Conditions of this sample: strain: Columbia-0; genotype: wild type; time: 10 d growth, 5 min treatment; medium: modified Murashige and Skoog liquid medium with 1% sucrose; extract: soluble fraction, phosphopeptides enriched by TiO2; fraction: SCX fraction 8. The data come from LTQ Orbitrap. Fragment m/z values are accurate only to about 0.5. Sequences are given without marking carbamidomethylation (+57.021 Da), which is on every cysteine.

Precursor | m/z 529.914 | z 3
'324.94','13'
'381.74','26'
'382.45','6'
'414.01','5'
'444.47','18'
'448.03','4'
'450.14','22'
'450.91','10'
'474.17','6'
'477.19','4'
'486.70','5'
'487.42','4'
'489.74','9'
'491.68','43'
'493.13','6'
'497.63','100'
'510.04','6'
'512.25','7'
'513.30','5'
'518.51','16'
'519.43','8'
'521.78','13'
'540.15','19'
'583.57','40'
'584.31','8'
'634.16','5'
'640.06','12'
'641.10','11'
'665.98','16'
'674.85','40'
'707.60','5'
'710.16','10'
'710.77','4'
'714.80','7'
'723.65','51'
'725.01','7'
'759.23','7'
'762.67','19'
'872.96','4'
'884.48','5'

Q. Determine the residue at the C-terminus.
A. Lysine (K)

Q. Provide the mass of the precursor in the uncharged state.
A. Take the m/z, subtract 1.00728, multiply what remains by 3, and you get 1586.720 Da.

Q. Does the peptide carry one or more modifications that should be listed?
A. Yes (phosphorylation on S3).

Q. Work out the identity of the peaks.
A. 381.74: y7(2+); 489.74: y9(2+); 497.63: prec-98(3+); 510.04: b5; 540.15: y10(2+) or b11-18(2+); 583.57: y11(2+); 640.06: y12(2+); 710.16: y14-98(2+); 723.65: y13(2+)

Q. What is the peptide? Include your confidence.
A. AAS(+79.97)LSTSKPSSSQEK
Probability correct: 0.90
Runners-up: AASLS(+79.97)TSKPSSSQEK (0.05)
Too few site-determining ions to place the modification firmly.

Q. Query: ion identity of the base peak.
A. Ion prec-98(3+) is the peak at m/z 497.63: the whole peptide after loss of phosphoric acid.